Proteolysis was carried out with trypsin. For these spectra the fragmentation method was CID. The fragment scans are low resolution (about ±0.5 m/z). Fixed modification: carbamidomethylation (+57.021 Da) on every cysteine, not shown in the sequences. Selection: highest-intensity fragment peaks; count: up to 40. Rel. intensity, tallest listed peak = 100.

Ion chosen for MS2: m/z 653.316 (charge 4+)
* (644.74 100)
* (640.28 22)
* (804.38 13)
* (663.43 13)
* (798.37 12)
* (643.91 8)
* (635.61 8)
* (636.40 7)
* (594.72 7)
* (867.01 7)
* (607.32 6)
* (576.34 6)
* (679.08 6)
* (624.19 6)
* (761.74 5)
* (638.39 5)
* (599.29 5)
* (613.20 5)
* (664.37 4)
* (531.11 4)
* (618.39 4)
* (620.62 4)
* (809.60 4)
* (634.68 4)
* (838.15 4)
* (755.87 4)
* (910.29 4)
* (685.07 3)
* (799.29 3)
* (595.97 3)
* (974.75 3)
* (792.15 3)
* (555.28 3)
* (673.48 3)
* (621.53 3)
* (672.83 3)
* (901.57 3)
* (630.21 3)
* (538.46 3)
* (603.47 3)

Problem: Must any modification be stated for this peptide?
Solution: Negative.

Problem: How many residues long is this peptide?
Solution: It has 24 residues.

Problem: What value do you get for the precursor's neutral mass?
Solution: With 1.00728 as the proton mass, (m/z − 1.00728) × 4 = 2609.235 Da.

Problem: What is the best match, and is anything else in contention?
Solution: {"VTQTEGKDSEDVKVTDSQSSDNIK": "99%"}

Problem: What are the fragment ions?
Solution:
- 804.38: y22 3+
- 663.43: y6
- 576.34: y5
- 664.37: y6 isotope

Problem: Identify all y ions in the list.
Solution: y5, y6 and y22.